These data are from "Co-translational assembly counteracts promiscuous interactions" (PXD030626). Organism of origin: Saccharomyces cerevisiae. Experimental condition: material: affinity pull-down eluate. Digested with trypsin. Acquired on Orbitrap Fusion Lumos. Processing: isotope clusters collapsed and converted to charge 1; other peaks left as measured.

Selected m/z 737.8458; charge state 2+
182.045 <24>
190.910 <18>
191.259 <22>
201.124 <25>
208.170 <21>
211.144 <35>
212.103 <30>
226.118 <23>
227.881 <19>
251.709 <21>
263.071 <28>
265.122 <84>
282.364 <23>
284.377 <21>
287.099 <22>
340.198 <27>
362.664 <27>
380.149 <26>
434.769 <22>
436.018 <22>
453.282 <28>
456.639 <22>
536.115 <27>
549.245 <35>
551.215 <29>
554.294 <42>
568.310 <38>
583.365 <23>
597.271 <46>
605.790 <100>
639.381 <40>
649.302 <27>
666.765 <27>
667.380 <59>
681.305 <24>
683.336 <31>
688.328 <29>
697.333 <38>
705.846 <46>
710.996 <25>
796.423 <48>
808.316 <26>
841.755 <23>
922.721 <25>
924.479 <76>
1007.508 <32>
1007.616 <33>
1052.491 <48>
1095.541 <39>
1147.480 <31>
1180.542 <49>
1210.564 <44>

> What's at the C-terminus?
The residue is valine (V).

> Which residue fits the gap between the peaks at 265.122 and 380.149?
The gap comes to 115.027. The residue that fits is aspartate (D), residue mass 115.027.

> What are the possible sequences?
LPNKDVEQGNDM(ox)V
P(correct): 99%
Other possibilities: none

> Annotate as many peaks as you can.
mz,ion
201.124,y2-CH4SO
211.144,b2
212.103,internal PN
263.071,internal DM(ox)
265.122,y2
287.099,internal GND
340.198,internal PNK
380.149,y3
453.282,b4
551.215,y5
554.294,internal PNKDV
568.310,b5
597.271,b11-NH3(2+)
605.790,b11(2+)
639.381,a6
649.302,y12-CH4SO(2+)
667.380,b6
681.305,y12(2+)
683.336,internal PNKDVE
705.846,precursor-CH4SO(2+)
796.423,b7
808.316,y7
924.479,b8
1095.541,b10
1210.564,b11

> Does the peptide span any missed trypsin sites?
The sequence shows 1: after K4.

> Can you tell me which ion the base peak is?
The identity of the m/z 605.790 peak is b11(2+): the first 11 residues (LPNKDVEQGND), charge 2+.

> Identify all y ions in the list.
y2, y3, y5, y7 and y12.

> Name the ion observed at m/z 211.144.
The identity of the m/z 211.144 peak is b2: the first 2 residues (LP), charge 1+.